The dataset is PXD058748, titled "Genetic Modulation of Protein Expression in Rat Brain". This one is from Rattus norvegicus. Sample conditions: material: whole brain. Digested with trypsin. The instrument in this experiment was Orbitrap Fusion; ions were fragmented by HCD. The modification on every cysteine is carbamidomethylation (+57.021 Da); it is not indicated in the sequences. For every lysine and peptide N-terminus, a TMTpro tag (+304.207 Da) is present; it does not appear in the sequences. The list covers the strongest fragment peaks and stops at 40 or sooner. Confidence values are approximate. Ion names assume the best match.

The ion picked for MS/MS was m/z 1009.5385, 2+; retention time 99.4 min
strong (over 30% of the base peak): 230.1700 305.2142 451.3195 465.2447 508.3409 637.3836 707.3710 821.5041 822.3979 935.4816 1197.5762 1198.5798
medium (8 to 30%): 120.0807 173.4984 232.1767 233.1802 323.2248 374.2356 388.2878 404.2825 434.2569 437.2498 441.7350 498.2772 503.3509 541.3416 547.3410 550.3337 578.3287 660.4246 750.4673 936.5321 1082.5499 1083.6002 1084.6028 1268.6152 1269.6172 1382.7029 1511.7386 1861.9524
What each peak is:
120.08,imm. F
305.21,intact tag
437.25,a1
451.32,y1
465.24,b1
508.34,y2
550.33,a2
578.33,b2
637.38,y3
707.37,b3
750.47,y4
821.50,y5
822.40,b4
935.48,b5
936.53,y6
1082.55,b6
1083.60,y7
1197.58,b7
1198.58,b7+i
1268.62,b8
Interpretation: CLEDIFDALEGK
Probability correct: 99%
Molecular formula: C77[13C]14H146N16[15N]4O28S | Matched intensity: 69% | Bond coverage: 11 of 11 | Organism: Rattus norvegicus | Residues whose order the peaks leave open: none